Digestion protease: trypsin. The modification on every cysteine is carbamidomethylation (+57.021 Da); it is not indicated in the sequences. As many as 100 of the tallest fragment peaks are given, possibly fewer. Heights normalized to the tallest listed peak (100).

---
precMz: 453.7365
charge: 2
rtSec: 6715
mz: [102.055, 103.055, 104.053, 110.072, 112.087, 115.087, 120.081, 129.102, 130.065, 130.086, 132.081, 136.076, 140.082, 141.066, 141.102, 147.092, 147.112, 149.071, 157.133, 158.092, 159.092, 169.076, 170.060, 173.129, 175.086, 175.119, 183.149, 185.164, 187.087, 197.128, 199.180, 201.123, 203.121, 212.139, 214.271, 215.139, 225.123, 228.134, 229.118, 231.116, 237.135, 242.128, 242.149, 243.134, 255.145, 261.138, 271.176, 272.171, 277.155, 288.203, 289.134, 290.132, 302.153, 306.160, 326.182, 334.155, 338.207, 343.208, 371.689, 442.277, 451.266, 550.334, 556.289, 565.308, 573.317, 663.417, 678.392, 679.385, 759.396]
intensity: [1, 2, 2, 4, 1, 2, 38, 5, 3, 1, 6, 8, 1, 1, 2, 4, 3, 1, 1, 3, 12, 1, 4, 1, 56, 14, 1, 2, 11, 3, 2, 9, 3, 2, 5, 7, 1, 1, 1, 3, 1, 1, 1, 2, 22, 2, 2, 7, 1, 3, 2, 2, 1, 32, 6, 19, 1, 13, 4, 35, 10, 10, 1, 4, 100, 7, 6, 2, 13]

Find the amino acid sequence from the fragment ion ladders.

The precursor ion at m/z 453.7365 carries charge 2+, so its neutral mass is 905.458 Da.

Reading the y ions from the C-terminus, with water plus a proton (19.018) as the start:
y1 175.119: +156.101 = R
y2 272.171: +97.052 = P
y3 343.208: +71.037 = A
y4 442.277: +99.069 = V
y5 573.317: +131.040 = M
y6 759.396: +186.079 = W
Last y ion to whole peptide (MH+): 147.07 = F

So the match is FWMVAPR, and its mass works out to 905.458 Da.

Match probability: 0.99
Peak labels:
y1	175.12
y2	272.17
y3	343.21
y4	442.28
y5	573.32
y6	759.40
b2	334.16
y1-NH3	158.09
y2-NH3	255.15
y3-NH3	326.18
y5-NH3	556.29
y6-NH3++	371.69
a2	306.16
int(MV-CO)	203.12
int(MV)	231.12
int(MVA)	302.15
imm. M	104.05
imm. R-NH3	112.09
imm. F	120.08
imm. W	159.09